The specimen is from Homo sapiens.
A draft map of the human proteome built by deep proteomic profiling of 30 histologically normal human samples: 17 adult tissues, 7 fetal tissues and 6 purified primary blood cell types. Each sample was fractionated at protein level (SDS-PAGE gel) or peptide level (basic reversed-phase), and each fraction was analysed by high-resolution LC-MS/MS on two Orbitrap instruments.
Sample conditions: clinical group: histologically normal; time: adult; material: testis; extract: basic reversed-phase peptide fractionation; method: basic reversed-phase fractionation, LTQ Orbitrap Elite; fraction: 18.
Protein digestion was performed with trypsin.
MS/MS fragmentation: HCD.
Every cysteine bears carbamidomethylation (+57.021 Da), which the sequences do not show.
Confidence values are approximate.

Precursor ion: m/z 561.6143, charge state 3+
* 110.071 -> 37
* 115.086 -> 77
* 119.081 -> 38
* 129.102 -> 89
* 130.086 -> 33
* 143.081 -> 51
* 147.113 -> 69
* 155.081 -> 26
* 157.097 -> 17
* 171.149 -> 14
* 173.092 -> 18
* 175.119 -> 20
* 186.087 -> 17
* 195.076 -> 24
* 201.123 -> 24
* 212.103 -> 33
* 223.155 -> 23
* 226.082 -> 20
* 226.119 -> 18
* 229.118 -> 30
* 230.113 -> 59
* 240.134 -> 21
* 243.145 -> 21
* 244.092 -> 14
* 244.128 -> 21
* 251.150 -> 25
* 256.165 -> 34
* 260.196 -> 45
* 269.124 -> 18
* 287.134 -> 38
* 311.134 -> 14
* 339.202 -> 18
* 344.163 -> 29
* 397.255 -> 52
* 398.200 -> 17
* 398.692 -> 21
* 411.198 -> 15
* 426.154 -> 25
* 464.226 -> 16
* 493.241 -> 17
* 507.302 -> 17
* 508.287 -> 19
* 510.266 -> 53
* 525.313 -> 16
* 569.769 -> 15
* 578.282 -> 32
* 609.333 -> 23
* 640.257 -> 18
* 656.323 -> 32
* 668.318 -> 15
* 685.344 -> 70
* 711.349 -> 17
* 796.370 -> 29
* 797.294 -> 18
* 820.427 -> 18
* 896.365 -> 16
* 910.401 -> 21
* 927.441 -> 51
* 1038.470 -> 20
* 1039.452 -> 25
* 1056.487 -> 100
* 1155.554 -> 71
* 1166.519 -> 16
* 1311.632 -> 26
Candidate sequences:
#1 AATQGVVENQCQHIK (almost certain, 99%)
Modifications: only the fixed ones; Theoretical neutral mass: 1681.8206 Da; Mass error: +0.3 ppm; Protein's organism: Homo sapiens; Stretches of unproven order: G5-V6, N9-Q10
Labelled peaks: 110.071: immonium H; 115.086: a2; 129.102: y1-H2O; 130.086: y1-NH3; 143.081: b2; 147.113: y1; 155.081: internal-AT-H2O; 157.097: internal-GV; 173.092: internal-AT; 186.087: internal-QG; 201.123: internal-VE-CO; 212.103: internal-TQ-H2O; 223.155: internal-HI-CO; 226.082: internal-EN-H2O; 226.119: b3-H2O; 229.118: internal-VE; 230.113: internal-TQ; 244.092: internal-EN; 244.128: b3; 251.150: internal-HI; 256.165: internal-GVV; 260.196: y2; 269.124: internal-TQG-H2O; 287.134: internal-TQG; 397.255: y3; 398.692: y6-NH3++; 411.198: b5-H2O; 426.154: internal-CQH; 464.226: y7++; 507.302: y4-H2O; 508.287: y4-NH3; 510.266: b6-H2O; 525.313: y4; 569.769: y9-NH3++; 578.282: y9++; 609.333: b7-H2O; 656.323: y11++; 668.318: y5-NH3; 685.344: y5; 711.349: y12-H2O++; 796.370: y6-NH3; 927.441: y7; 1038.470: y8-H2O; 1039.452: y8-NH3; 1056.487: y8; 1155.554: y9